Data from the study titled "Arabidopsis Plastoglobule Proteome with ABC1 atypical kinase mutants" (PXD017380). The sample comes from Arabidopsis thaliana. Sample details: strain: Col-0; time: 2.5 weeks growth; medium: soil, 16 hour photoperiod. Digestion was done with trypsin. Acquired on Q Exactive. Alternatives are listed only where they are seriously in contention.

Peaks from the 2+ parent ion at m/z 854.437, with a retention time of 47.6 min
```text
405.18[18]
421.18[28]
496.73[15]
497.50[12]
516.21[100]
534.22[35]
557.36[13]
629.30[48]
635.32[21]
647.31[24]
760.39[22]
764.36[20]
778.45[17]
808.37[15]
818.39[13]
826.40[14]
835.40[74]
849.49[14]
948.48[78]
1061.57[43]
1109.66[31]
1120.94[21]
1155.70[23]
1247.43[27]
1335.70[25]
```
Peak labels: {"b5-H2O": 516.21, "b5": 534.22, "b6-H2O": 629.30, "y5": 635.32, "b6": 647.31, "b7": 760.39, "y6": 764.36, "y7": 835.40, "y8": 948.48, "y9": 1061.57}
First choice: [-17.0265]-QSAYTLLLAETIC[+57.0215]NK
Assignment confidence: 0.99
Mods: cyclisation to pyroglutamate on the N-terminus and carbamidomethylation on C13
Chemical formula: C75H122N18O25S
Monoisotopic mass: 1706.8549 Da
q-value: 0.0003